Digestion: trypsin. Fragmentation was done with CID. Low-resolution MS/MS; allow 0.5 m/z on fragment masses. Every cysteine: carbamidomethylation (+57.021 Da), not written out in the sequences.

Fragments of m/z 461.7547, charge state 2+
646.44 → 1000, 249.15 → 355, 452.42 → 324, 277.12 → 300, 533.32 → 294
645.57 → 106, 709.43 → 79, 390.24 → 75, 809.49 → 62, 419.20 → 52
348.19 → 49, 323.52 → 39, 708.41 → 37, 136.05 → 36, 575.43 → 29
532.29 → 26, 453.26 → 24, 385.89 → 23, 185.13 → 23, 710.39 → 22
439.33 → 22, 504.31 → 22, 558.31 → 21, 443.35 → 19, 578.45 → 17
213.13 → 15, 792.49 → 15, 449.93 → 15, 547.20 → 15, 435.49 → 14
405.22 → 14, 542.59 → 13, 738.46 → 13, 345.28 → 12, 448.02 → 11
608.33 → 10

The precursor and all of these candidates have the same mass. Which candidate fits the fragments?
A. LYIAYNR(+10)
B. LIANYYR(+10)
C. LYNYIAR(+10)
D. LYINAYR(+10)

LYINAYR(+10), labeled D.

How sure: 0.99
Ions assigned: y1 (185.13), y2 (348.19), y3 (419.20), y4 (533.32), y5 (646.44), y6 (809.49), b2 (277.12), b3 (390.24), b4 (504.31), b5 (575.43), b5-NH3 (558.31), a2 (249.15), precursor-H2O²⁺ (452.42), immonium Y (136.05)